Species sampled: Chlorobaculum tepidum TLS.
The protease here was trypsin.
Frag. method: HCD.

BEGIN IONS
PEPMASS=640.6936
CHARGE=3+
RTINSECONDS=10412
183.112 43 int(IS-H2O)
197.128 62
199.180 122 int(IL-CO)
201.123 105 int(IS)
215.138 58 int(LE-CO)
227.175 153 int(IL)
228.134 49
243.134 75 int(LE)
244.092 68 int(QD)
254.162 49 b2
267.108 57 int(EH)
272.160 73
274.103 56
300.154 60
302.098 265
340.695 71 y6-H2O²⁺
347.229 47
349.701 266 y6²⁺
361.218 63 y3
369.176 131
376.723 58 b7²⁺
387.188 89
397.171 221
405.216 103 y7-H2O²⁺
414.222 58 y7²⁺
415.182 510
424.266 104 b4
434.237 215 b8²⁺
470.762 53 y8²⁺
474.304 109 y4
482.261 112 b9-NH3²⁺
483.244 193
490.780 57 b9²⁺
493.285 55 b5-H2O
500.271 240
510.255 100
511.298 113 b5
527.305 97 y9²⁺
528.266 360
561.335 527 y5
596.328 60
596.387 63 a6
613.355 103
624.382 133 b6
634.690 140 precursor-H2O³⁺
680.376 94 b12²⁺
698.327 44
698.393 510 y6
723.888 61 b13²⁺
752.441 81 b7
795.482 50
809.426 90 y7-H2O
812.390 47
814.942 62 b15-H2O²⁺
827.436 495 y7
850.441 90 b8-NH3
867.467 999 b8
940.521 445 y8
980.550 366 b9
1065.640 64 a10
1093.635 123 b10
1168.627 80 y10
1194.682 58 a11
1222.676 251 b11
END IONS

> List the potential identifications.
RPGISLQDILEHSLSVR
Chance of being right: 99%

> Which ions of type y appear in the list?
y3, y4, y5, y6, y7, y8, y9 and y10.

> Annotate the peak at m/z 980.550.
You are looking at b9 at m/z 980.550, which corresponds to the first 9 residues (RPGISLQDI), charge 1+.